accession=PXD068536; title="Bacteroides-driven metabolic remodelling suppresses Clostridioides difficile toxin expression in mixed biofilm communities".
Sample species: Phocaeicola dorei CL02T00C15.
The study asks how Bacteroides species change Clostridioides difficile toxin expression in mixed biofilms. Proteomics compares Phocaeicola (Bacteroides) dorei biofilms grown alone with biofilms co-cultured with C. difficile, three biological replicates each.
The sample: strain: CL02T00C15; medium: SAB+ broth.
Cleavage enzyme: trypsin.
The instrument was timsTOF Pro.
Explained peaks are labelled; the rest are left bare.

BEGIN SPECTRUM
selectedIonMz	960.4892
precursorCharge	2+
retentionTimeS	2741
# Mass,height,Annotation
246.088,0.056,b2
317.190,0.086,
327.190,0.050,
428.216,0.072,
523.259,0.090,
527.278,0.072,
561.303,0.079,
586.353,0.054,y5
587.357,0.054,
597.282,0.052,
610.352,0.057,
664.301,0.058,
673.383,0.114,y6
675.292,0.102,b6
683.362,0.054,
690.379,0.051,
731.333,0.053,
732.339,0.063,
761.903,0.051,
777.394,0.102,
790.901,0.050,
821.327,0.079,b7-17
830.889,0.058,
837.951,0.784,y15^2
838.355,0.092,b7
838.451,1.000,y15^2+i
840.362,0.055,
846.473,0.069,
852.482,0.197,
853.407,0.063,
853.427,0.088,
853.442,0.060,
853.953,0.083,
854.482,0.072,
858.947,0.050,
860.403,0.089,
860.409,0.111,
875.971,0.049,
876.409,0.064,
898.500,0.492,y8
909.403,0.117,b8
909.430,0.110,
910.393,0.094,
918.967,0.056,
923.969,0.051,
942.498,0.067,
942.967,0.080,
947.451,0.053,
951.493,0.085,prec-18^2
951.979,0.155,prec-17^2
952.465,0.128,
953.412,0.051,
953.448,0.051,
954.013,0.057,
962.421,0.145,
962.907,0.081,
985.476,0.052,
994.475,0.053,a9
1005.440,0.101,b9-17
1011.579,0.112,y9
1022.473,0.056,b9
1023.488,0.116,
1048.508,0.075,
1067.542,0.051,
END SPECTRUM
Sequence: MNPGQFYALPQSPQTLK
Estimated probability: 90%
Calculated mass: 1918.9611 Da
Precursor error: +1.4 ppm
Intensity explained: 50%
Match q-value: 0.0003
Source protein: Aspartate--tRNA ligase (aspS, A0A5C6L854)
Species: Phocaeicola dorei
Neutral mass: 1918.964 Da
Residues whose order the peaks leave open: M1-N2, P3-F6, P10-Q11, P13-K17